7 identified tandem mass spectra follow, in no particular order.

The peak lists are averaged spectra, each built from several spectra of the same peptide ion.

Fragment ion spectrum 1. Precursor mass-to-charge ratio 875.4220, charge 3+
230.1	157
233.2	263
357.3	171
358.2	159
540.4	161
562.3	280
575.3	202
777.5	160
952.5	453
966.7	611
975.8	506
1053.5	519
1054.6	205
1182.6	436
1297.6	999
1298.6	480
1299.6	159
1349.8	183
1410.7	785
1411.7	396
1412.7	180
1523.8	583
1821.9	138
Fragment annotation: 952.5 = y(7) | 1053.5 = y(8) +T | 1182.6 = y(9) +E | 1297.6 = y(10) +D | 1410.7 = y(11) +L | 1523.8 = y(12) +L | 575.3 = y(14)^3 +TV | 975.8 = y(16)^2 +EP | 562.3 = b(5) | 966.7 = y(16)-H2O^2 | 777.5 = b(14)-H2O^2 | 1054.6 = y(8) isotope | 1298.6 = y(10) isotope | 1411.7 = y(11) isotope
Proposed sequence: IDADFLEPTVLLDETHYQEGYR (prob. 90%)

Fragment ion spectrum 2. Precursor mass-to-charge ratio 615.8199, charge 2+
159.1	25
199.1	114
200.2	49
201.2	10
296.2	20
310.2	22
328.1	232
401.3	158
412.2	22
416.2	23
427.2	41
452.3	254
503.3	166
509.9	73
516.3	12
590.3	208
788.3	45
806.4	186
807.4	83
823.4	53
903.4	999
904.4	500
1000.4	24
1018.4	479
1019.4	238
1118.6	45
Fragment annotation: 503.3 = y(5) | 590.3 = y(6) +S | 806.4 = y(8) +DT | 903.4 = y(9) +P | 452.3 = y(9)^2 | 1018.4 = y(10) +D | 509.9 = y(10)^2 | 328.1 = b(3) +IVD | 788.3 = y(8)-H2O | 1000.4 = y(10)-H2O | 310.2 = b(3)-H2O | 807.4 = y(8) isotope | 904.4 = y(9) isotope | 1019.4 = y(10) isotope
Proposed sequence: IVDPDTSASLGR (prob. 90%)

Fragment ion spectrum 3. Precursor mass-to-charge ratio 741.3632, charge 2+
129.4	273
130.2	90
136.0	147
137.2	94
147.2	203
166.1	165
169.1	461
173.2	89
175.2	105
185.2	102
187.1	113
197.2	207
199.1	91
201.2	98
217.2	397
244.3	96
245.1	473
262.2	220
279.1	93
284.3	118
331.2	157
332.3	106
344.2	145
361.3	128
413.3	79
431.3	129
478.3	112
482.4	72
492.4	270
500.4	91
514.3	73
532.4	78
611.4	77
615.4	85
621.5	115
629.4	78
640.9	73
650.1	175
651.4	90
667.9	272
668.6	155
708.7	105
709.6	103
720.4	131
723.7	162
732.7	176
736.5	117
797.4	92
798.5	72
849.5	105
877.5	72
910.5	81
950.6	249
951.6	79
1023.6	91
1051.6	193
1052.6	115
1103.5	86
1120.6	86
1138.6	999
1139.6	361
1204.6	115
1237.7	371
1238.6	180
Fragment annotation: 147.2 = y(1) +K | 262.2 = y(2) +D | 361.3 = y(3) +V | 492.4 = y(4) +M | 621.5 = y(5) +E | 720.4 = y(6) +V | 849.5 = y(7) +E | 950.6 = y(8) +T | 1051.6 = y(9) +T | 1138.6 = y(10) +S | 1237.7 = y(11) +V | 667.9 = y(12)^2 +P | 245.1 = b(2) +FP | 344.2 = b(3) +V | 431.3 = b(4) +S | 532.4 = b(5) +T | 413.3 = b(4)-H2O | 514.3 = b(5)-H2O | 615.4 = b(6)-H2O | 1103.5 = b(10)-H2O | 217.2 = a(2) | 732.7 = precursor-H2O^2 | 951.6 = y(8) isotope | 1052.6 = y(9) isotope | 1139.6 = y(10) isotope | 1238.6 = y(11) isotope
Proposed sequence: FPVSTTEVEMVDK (prob. 99%)

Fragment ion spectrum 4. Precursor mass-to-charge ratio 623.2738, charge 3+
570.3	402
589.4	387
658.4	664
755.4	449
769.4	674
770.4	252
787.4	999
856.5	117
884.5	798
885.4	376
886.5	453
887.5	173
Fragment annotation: 589.4 = y(7) | 884.5 = b(10) | 658.4 = y(8)-H3PO4 | 787.4 = y(9)-H3PO4 | 755.4 = b(9) or b(17)-H3PO4^2
Proposed sequence: GEKPGSGAAEVES(ph)GGDVGGK (prob. 90%)

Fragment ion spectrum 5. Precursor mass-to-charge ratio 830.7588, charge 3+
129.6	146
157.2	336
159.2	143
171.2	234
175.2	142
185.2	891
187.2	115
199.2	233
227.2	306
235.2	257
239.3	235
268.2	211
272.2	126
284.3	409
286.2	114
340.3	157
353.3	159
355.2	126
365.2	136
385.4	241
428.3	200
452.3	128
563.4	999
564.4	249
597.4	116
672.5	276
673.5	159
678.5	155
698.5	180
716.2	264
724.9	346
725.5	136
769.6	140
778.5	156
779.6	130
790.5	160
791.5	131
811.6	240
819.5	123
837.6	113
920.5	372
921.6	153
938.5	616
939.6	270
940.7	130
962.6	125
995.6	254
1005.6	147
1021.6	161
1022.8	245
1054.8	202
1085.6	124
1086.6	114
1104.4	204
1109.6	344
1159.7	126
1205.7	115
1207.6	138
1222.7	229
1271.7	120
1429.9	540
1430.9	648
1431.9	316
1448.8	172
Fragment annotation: 365.2 = y(3) +SMK | 563.4 = y(5) +PT | 678.5 = y(6) +D | 938.5 = y(8) +PY | 1085.6 = y(9) +M(ox) | 1271.7 = y(11) +SV | 1104.4 = y(20)^2 | 185.2 = b(2) +IA | 284.3 = b(3) +V | 1005.6 = b(10) | 452.3 = b(5)-H2O | 157.2 = a(2) | 769.6 = a(8) or y(21)^3 | 1054.8 = y(19)^2 or b(20)-H2O^2 | 564.4 = y(5) isotope | 939.6 = y(8) isotope
Proposed sequence: IAVVSVLDAHTLSVM(ox)PYDPTSMK (prob. 99%)

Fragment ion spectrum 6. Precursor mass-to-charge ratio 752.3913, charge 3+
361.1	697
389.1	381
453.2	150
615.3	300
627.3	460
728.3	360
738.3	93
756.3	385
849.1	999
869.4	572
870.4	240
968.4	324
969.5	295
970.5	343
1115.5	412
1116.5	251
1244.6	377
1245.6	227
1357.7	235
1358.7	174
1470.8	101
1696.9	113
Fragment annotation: 627.3 = y(5) | 756.3 = y(6) +E | 869.4 = y(7) +L | 968.4 = y(8) +V | 1115.5 = y(9) +F | 1244.6 = y(10) +E | 1357.7 = y(11) +L | 453.2 = y(11)^3 | 1470.8 = y(12) +L | 1696.9 = y(14) +PE | 849.1 = y(14)^2 | 615.3 = y(15)^3 +F | 738.3 = y(6)-H2O | 870.4 = y(7) isotope | 1116.5 = y(9) isotope | 1245.6 = y(10) isotope | 1358.7 = y(11) isotope
Proposed sequence: GLPSGFPELLEFVLEHVEDK (prob. 90%)

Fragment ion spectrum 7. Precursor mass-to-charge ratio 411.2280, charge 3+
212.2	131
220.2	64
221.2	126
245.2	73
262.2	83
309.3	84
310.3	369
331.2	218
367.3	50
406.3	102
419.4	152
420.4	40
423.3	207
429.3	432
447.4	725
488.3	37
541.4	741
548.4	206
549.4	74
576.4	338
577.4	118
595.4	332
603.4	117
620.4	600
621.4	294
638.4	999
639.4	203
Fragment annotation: 541.4 = y(4) | 638.4 = y(5) +P | 447.4 = b(4) | 423.3 = y(3)-NH3 | 429.3 = b(4)-H2O | 419.4 = a(4) | 639.4 = y(5) isotope
Proposed sequence: HPLVFPTQHR (prob. 90%)

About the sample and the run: Source species: Zea mays. Fragmentation type: HCD. Fragment m/z values are accurate only to about 0.5.